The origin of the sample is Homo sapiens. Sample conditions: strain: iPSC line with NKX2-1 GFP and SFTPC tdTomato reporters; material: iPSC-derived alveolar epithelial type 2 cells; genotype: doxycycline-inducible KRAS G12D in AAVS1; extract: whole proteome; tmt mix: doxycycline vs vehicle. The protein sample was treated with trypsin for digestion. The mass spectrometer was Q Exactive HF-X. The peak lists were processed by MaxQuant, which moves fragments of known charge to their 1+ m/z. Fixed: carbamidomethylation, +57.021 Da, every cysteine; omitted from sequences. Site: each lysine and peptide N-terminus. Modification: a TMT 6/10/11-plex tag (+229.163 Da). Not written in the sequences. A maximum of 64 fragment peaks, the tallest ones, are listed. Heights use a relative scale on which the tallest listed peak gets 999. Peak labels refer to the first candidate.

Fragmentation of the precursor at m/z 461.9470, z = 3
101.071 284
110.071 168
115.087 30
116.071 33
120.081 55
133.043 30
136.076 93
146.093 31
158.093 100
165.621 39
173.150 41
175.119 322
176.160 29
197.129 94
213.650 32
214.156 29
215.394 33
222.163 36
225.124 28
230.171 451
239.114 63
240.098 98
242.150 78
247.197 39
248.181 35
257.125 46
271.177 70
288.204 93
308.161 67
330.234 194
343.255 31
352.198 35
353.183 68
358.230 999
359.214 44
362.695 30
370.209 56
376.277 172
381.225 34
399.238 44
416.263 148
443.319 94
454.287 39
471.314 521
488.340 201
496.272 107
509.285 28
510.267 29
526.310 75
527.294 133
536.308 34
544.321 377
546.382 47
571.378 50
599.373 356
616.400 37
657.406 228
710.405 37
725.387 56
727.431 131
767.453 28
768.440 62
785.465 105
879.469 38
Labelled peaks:
175.119: y1
288.204: y2
416.263: y3
544.321: y4
657.406: y5
785.465: y6
358.230: b1
471.314: b2
599.373: b3
727.431: b4
158.093: y1-NH3
271.177: y2-NH3
399.238: y3-NH3
526.310: y4-H2O
527.294: y4-NH3
768.440: y6-NH3
454.287: b2-NH3
710.405: b4-NH3
330.234: a1
443.319: a2
571.378: a3
214.156: int LQ-CO
242.150: int LQ
257.125: int QQ
370.209: int LQQ
101.071: imm Q
230.171: cleaved tag
ID: QLQQLQQLR
Certainty: 0.99
PTMs: only the fixed ones; Calculated monoisotopic mass: 1382.8197 Da; Mass error: -0.4 ppm; Organism: Homo sapiens; Neutral mass: 1382.819 Da; Order taken from the database: none